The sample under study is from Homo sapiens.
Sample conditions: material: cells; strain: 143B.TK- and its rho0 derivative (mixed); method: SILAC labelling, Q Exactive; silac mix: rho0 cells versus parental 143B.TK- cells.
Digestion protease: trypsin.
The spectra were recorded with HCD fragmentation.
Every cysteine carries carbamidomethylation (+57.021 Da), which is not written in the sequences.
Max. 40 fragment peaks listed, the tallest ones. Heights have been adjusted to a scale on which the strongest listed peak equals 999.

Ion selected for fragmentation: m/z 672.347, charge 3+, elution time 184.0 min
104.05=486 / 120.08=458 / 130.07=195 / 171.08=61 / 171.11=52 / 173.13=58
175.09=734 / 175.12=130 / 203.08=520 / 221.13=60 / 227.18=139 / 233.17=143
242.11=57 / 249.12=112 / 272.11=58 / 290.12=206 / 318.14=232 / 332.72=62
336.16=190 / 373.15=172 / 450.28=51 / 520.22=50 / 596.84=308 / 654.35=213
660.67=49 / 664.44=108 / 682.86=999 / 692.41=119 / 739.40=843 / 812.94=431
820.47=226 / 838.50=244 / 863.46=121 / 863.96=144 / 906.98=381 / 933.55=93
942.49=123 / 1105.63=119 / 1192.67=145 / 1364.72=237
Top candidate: MASTFIGN(deam)STAIQELFKR 0.99
PTMs: deamidation on N8 | Bond coverage: 14 of 17 | From protein: Tubulin beta-6 chain (TUBB6, Q9BUF5) | Protein's organism: Homo sapiens
Peak labels: imm. M 104.05, imm. F 120.08, int IG 171.11, a2+ 175.09, y1+ 175.12, b2+ 203.08, int TF-CO 221.13, int TF 249.12, b3-H2O+ 272.11, b3+ 290.12, int STF-H2O 318.14, int STF 336.16, b4-H2O+ 373.15, y3+ 450.28, b5-H2O+ 520.22, y10++ 596.84, y11++ 654.35, y12++ 682.86, y5+ 692.41, y13++ 739.40, y14++ 812.94, y6+ 820.47, y15++ 863.46, y15++ iso1 863.96, y16++ 906.98, y7+ 933.55, y17++ 942.49, y9+ 1105.63, y10+ 1192.67, y12+ 1364.72